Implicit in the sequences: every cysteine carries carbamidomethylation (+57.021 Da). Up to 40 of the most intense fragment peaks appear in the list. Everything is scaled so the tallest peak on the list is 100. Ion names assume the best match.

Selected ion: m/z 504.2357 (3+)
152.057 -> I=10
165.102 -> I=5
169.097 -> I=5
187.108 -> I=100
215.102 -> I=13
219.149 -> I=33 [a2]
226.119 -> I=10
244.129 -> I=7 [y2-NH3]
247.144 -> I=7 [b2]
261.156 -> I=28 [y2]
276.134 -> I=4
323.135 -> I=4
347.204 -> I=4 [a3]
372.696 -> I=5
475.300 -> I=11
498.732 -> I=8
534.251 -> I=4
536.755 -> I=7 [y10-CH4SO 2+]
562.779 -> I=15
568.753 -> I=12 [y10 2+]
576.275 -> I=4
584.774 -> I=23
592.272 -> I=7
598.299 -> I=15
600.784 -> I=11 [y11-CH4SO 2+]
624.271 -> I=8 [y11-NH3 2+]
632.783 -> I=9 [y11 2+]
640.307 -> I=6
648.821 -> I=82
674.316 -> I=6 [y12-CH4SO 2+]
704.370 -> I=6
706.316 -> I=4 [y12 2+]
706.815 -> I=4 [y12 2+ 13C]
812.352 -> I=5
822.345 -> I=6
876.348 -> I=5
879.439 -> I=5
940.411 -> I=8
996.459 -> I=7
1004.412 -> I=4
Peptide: VFQGEREM[Oxidation]AADNK (good, 90%)
Mods: oxidation on M8
Elemental formula: C62H99N19O23S
Share of listed intensity explained: 27%
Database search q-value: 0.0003
Protein: Chaperone protein DnaK (dnaK, Q5LWJ6)
Location: 435-447
Residues whose order the peaks leave open: G4-D11, N12-K13

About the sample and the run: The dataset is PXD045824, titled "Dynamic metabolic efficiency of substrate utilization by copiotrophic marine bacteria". Species listed for the study: Alteromonas macleodii and Ruegeria pomeroyi DSS-3. Experimental condition: strain: DSS-3; material: cells; medium: glucose + acetate. Proteolysis: trypsin. Mass spectrometer used: Orbitrap Fusion.